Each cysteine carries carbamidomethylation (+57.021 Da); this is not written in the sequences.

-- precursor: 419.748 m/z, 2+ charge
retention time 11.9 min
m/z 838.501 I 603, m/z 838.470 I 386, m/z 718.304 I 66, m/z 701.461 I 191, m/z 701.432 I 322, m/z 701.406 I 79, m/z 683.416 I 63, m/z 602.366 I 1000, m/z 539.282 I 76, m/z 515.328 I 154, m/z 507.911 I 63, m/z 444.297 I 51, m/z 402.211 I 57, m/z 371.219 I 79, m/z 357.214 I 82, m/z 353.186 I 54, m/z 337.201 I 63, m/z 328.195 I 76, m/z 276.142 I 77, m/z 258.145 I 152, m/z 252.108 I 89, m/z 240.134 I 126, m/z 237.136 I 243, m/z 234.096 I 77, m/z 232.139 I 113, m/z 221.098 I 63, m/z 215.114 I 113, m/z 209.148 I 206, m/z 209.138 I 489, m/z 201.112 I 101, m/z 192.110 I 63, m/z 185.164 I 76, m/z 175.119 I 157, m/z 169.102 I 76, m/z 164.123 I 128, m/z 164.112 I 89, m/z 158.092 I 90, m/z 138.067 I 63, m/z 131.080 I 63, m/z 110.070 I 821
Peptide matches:
#1 HVSAVLGR | 0.99
Modifications: none; Formula: C36H63N13O10; Bonds covered: 6 of 7; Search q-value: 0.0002; Precursor neutral mass: 837.481 Da; Order taken from the database: V5-L6
Peaks accounted for: 602.37 -> y6; 110.07 -> imm(H); 209.14 -> a2; 701.43 -> y7; 237.14 -> b2; 175.12 -> y1; 515.33 -> y5; 258.15 -> int VSA; 240.13 -> int VSA-H2O; 215.11 -> y2-NH3; 232.14 -> y2; 158.09 -> y1-NH3; 357.21 -> int VSAV; 328.20 -> y3-NH3; 683.42 -> y7-H2O; 444.30 -> y4

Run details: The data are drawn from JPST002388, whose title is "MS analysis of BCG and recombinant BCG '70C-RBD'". Sample details: organism: Mycobacterium bovis BCG; medium: Sauton medium; extract: SDS-PAGE gel band, in-gel trypsin digest. Enzymatic digestion was performed using trypsin. MS/MS acquired on TripleTOF 5600.